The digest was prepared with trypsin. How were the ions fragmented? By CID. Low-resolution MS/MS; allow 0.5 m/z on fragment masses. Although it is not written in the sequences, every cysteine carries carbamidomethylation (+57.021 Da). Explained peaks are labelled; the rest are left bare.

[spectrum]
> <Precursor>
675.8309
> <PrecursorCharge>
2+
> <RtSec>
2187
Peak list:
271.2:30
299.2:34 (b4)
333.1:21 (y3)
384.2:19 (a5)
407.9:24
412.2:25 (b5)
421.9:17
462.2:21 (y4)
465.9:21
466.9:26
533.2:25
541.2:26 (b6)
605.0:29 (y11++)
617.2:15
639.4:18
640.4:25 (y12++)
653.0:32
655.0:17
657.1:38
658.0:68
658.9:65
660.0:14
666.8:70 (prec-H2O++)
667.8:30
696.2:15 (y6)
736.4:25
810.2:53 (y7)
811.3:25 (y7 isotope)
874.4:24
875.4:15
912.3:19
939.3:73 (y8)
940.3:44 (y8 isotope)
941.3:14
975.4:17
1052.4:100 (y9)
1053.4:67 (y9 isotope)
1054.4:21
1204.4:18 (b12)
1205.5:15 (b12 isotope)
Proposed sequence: AAGVLENFSEGEK
Confidence in the match: 99%
Modified residues: none
Elemental formula: C58H91N15O22
Calculated mass: 1349.6463 Da
Explained intensity: 54%